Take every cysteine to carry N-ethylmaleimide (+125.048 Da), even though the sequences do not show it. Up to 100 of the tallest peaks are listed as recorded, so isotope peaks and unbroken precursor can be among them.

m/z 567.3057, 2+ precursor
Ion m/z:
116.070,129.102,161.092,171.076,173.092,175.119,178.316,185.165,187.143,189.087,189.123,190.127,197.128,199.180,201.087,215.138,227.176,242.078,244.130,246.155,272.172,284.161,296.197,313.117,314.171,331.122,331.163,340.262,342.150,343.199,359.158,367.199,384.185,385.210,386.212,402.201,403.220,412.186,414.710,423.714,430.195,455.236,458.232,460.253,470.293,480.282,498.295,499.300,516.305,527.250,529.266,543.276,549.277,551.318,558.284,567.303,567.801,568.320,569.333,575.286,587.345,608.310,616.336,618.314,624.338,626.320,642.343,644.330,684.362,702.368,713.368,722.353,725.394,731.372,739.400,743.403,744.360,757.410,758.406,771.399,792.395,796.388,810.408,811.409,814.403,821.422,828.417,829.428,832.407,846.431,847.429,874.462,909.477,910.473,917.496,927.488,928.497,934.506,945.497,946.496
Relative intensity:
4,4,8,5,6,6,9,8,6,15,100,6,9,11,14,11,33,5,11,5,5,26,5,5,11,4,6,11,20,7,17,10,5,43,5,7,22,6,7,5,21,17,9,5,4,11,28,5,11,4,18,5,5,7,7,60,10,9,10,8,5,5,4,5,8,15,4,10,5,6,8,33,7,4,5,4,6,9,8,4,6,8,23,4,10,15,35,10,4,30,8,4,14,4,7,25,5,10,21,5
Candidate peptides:
1. STITIADSGVVA [confident, 99%]
Precursor error: -0.6 ppm; Explained intensity: 46%; Observed mass: 1132.597 Da; Stretches of unproven order: S1-T2, I3-T4, S8-G9, V11-A12
Assignments: 161.092 = a2, 171.076 = b2-18, 187.143 = TI-28 internal, 189.087 = b2, 189.123 = y2, 190.127 = y2 M+1, 197.128 = TI-18 internal, 215.138 = TI internal, 244.130 = SGV internal, 284.161 = b3-18, 343.199 = SGVV internal, 359.158 = DSGV internal, 385.210 = b4-18, 386.212 = b4-18 M+1, 403.220 = b4, 498.295 = b5-18, 499.300 = b5-18 M+1, 516.305 = b5, 529.266 = y6-18, 569.333 = b6-18, 587.345 = b6, 618.314 = y7, 684.362 = b7-18, 702.368 = b7, 771.399 = b8-18, 828.417 = b9-18, 829.428 = b9-18 M+1, 846.431 = b9, 847.429 = b9 M+1, 917.496 = a10, 927.488 = b10-18, 928.497 = b10-18 M+1, 945.497 = b10, 946.496 = b10 M+1
Probably mixed in: AELVFDVDAR, 2+, precursor 567.79. Ions: 175.119 = y1, 201.087 = b2, 246.155 = y2, 314.171 = b3, 460.253 = y4, 722.353 = y6, 821.422 = y7, 934.506 = y8

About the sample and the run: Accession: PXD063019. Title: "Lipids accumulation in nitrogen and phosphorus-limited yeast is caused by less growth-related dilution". The study covers Yarrowia lipolytica and Rhodotorula toruloides. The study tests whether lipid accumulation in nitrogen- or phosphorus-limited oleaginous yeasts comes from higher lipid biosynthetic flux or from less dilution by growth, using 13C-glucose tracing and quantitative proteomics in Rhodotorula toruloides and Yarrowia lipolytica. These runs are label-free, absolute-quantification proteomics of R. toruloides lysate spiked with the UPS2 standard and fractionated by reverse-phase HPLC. The protease here was trypsin. Spectra were acquired by HCD fragmentation.